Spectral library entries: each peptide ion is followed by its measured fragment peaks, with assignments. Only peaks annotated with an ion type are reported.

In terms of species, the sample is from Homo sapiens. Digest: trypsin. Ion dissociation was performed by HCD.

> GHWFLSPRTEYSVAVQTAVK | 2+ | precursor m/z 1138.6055
110.072 | 3 "Imm-H" / 129.104 | 6 "y(1)-18" / 147.114 | 7 "y(1)" / 167.094 | 6 "a(2)" / 195.089 | 39 "b(2)" / 228.135 | 6 "internal VQ" / 246.183 | 12 "y(2)" / 317.221 | 7 "y(3)"
381.170 | 47 "b(3)" / 400.225 | 6 "internal AVQT" / 418.269 | 30 "y(4)" / 528.240 | 29 "b(4)" / 528.315 | 7 "y(5)-18" / 546.330 | 31 "y(5)" / 641.330 | 22 "b(5)" / 645.393 | 7 "y(6)"
716.434 | 10 "y(7)" / 728.362 | 22 "b(6)" / 731.358 | 22 "b(12)(2+)" / 771.888 | 23 "b(13)-18(2+)" / 780.890 | 23 "b(13)(2+)" / 816.407 | 100 "b(14)(2+)" / 865.943 | 51 "b(15)(2+)" / 929.972 | 21 "b(16)(2+)"
971.486 | 41 "b(17)-18(2+)" / 1007.012 | 44 "b(18)-18(2+)" / 1016.023 | 28 "b(18)(2+)" / 1041.556 | 9 "y(18)(2+)" / 1065.546 | 10 "b(19)(2+)" / 1129.611 | 21 "prec-18(2+)" / 1130.095 | 29 "prec-17(2+)"
Certainty: secure

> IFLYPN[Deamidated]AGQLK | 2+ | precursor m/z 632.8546
120.082 | 20 "Imm-F" / 136.076 | 7 "Imm-Y" / 213.088 | 1 "internal PN[Deamidated]" / 233.166 | 60 "a(2)" / 249.161 | 9 "internal LY-28" / 257.125 | 2 "internal AGQ" / 260.198 | 2 "y(2)" / 261.161 | 90 "b(2)"
277.156 | 4 "internal LY" / 364.703 | 12 "y(7)(2+)" / 372.153 | 1 "internal N[Deamidated]AGQ" / 374.246 | 27 "b(3)" / 388.258 | 2 "y(3)" / 424.228 | 3 "internal FLY" / 445.279 | 5 "y(4)" / 446.237 | 3 "y(8)(2+)"
469.207 | 8 "internal PN[Deamidated]AGQ" / 516.317 | 19 "y(5)" / 582.291 | 8 "internal PN[Deamidated]AGQL" / 614.315 | 2 "y(6)-17" / 711.376 | 3 "y(7)-17" / 728.398 | 100 "y(7)" / 891.462 | 35 "y(8)" / 1004.546 | 31 "y(9)"
1151.616 | 5 "y(10)"
Certainty: secure

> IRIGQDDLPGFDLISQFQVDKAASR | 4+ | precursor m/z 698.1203
120.081 | 18 "Imm-F" / 127.087 | 5 "b(2)-17(2+)" / 155.082 | 17 "internal PG" / 175.119 | 6 "y(1)" / 183.114 | 2 "internal IS-18" / 201.124 | 7 "internal IS" / 216.098 | 8 "internal SQ" / 229.119 | 6 "internal DL"
231.062 | 1 "internal DD" / 253.166 | 15 "b(2)-17" / 262.151 | 5 "y(2)" / 263.102 | 2 "internal FD" / 270.193 | 10 "b(2)" / 276.133 | 3 "internal QF" / 301.116 | 2 "internal GQD" / 302.149 | 6 "internal PGF"
320.124 | 7 "internal GFD" / 333.188 | 7 "y(3)" / 399.709 | 6 "b(7)(2+)" / 404.227 | 11 "y(4)" / 414.196 | 2 "internal IGQD" / 417.178 | 35 "internal PGFD" / 429.233 | 2 "y(8)-17(2+)" / 433.209 | 2 "internal GFDL"
491.228 | 2 "internal SQFQ" / 502.264 | 5 "y(9)-18(2+)" / 511.276 | 7 "y(9)(2+)" / 530.263 | 14 "internal PGFDL" / 532.323 | 24 "y(5)" / 566.300 | 3 "y(10)-18(2+)" / 566.793 | 3 "y(10)-17(2+)" / 568.354 | 6 "b(5)"
618.821 | 26 "y(11)(2+)" / 626.997 | 12 "y(17)(3+)" / 643.344 | 8 "internal PGFDLI" / 647.348 | 17 "y(6)" / 675.361 | 17 "y(12)(2+)" / 683.378 | 10 "b(6)" / 731.905 | 8 "y(13)(2+)" / 746.422 | 14 "y(7)"
780.402 | 2 "b(7)-18" / 781.390 | 2 "b(7)-17" / 789.419 | 13 "y(14)(2+)" / 798.411 | 100 "b(7)" / 856.460 | 2 "y(8)-18" / 857.441 | 3 "y(8)-17" / 862.951 | 5 "y(15)(2+)" / 863.456 | 7 "y(15)(2+)+i"
874.474 | 17 "y(8)" / 883.498 | 5 "a(8)" / 891.461 | 9 "y(16)(2+)" / 911.494 | 45 "b(8)" / 939.989 | 24 "y(17)(2+)" / 1021.545 | 18 "y(9)" / 1065.581 | 2 "b(10)" / 1236.633 | 23 "y(11)"
1349.708 | 5 "y(12)"
Certainty: secure